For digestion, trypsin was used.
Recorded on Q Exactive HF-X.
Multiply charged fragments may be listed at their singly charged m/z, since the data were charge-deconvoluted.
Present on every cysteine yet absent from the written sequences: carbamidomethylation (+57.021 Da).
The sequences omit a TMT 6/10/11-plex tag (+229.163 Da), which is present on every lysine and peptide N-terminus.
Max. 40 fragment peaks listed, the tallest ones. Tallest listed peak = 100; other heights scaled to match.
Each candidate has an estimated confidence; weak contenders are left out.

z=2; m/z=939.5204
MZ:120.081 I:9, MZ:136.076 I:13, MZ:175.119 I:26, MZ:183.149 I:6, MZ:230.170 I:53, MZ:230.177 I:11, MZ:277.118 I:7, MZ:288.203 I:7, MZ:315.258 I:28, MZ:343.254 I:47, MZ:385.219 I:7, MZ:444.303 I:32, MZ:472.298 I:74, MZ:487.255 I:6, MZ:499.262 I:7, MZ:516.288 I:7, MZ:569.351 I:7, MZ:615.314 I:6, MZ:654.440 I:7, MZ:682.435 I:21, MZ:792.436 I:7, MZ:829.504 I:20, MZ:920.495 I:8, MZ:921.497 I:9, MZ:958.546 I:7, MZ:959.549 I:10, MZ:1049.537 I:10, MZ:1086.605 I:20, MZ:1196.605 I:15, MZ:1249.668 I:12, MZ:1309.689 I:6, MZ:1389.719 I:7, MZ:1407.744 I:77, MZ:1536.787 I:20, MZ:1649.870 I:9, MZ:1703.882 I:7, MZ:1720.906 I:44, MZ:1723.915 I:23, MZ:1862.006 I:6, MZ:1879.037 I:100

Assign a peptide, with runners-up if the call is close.
1. LEPLFEQYINNLR 0.99

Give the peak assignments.
175.119	y1
288.203	y2
516.288	y4
792.436	y6
920.495	y7
1049.537	y8
1196.605	y9
1309.689	y10
343.254	b1
472.298	b2
569.351	b3
682.435	b4
829.504	b5
958.546	b6
1086.605	b7
1249.668	b8
385.219	y3-NH3
499.262	y4-NH3
1389.719	y11-NH3
315.258	a1
444.303	a2
654.440	a4
277.118	int(FE)
487.255	int(EPLF)
615.314	int(PLFEQ)
120.081	Imm-F
136.076	Imm-Y
230.170	tag ion
921.497	y7+i

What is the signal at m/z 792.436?
The peak at m/z 792.436 is the ion y6, which here means the last 6 residues (YINNLR), charge 1+.